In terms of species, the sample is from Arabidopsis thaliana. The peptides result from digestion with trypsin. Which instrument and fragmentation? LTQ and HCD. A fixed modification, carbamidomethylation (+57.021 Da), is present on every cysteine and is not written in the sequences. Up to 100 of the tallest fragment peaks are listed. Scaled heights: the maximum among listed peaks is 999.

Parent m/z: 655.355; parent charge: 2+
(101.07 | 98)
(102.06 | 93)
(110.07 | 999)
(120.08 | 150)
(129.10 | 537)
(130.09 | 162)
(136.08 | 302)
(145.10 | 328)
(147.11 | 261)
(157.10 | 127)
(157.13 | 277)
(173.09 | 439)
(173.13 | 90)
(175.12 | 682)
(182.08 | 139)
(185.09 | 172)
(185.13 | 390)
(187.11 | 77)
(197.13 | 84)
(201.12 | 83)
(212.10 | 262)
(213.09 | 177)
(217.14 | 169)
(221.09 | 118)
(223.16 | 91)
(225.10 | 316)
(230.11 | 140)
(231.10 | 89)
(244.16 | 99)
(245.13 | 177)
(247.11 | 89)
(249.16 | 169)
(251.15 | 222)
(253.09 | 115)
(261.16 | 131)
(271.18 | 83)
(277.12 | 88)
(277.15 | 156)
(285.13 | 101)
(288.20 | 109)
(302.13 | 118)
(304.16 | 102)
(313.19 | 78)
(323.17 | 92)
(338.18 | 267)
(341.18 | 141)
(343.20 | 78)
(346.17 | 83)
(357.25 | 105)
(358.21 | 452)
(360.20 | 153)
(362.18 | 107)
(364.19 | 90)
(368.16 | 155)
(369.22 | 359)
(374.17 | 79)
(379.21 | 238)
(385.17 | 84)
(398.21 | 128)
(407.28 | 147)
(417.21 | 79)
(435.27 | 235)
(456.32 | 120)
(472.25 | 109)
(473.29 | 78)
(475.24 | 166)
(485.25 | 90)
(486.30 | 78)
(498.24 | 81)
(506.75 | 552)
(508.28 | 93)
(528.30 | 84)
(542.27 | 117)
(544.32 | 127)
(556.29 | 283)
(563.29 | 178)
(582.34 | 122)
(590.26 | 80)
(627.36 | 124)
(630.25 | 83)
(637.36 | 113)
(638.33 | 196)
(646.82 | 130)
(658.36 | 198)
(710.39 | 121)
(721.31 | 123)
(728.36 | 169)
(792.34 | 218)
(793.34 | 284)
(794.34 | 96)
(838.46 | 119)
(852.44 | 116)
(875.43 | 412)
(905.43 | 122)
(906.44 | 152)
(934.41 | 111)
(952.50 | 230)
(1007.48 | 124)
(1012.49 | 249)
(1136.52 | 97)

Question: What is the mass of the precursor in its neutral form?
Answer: 1308.695 Da, obtained as 2 × (m/z − 1.00728).

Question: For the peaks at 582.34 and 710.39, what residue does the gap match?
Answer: The difference is 128.05, which corresponds to glutamine (Q), residue mass 128.06.

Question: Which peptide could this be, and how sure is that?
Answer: ALLHFQQNPNK [confident, 99%]

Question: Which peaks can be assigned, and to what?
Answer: 101.07 (Imm-Q), 110.07 (Imm-H), 120.08 (Imm-F), 129.10 (y1-H2O), 130.09 (y1-NH3), 147.11 (y1), 157.13 (a2), 185.13 (b2), 261.16 (y2), 341.18 (y3-NH3), 358.21 (y3), 407.28 (a4), 435.27 (b4), 472.25 (y4), 498.24 (y8-NH3++), 506.75 (y8++), 563.29 (y9++), 582.34 (b5), 710.39 (b6), 728.36 (y6), 838.46 (b7), 875.43 (y7), 952.50 (b8), 1012.49 (y8)

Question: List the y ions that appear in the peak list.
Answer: y1, y2, y3, y4, y6, y7, y8 and y9.

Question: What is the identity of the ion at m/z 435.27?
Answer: It is b4 at m/z 435.27: the first 4 residues (ALLH), charge 1+.

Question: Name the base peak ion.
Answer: The peak at m/z 110.07 comes from Imm-H, that is, the immonium ion of histidine.

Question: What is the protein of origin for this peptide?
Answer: Germin-like protein subfamily 2 member 3 (GLP8, P93000), residues 152 to 162; the same sequence is also encoded elsewhere (other genes: 3).